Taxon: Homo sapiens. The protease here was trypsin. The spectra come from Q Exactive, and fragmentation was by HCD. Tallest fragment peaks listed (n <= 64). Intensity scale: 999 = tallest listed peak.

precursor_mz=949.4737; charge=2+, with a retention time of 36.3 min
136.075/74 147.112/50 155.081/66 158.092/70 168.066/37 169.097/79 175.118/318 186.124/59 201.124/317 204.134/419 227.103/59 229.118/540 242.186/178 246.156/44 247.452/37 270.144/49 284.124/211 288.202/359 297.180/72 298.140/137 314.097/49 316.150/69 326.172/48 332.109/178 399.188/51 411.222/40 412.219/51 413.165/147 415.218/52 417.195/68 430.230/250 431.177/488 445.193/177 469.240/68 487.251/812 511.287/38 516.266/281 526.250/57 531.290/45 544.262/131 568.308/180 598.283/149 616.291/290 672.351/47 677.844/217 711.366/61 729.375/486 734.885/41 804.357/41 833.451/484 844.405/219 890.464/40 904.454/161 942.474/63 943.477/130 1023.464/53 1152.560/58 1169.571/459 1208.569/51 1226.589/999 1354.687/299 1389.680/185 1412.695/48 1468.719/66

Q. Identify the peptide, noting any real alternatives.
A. VESDLKGPEVDIEGPEGK
Conf.: 0.99

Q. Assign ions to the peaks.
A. 147.112 [y1 +K]; 204.134 [y2 +G]; 430.230 [y4 +PE]; 487.251 [y5 +G]; 616.291 [y6 +E]; 844.405 [y8 +DI]; 943.477 [y9 +V]; 1226.589 [y12 +GPE]; 1354.687 [y13 +K]; 677.844 [y13(2+)]; 229.118 [b2 +VE]; 316.150 [b3 +S]; 431.177 [b4 +D]; 544.262 [b5 +L]; 672.351 [b6 +K]; 729.375 [b7 +G]; 1169.571 [b11]; 1468.719 [b14 +IEG]; 186.124 [y2-18]; 412.219 [y4-18]; 469.240 [y5-18]; 598.283 [y6-18]; 1208.569 [y12-18]; 298.140 [b3-18]; 413.165 [b4-18]; 526.250 [b5-18]; 711.366 [b7-18]; 201.124 [a2]; 516.266 [a5]; 155.081 [int(GP)]; 227.103 [int(PE)]; 242.186 [int(LK)]; 284.124 [int(GPE)]; 314.097 [int(ESD-18)]; 326.172 [int(PEV)]; 332.109 [int(ESD)]; 445.193 [int(ESDL)]

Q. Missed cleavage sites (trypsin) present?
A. 1 missed, following K6.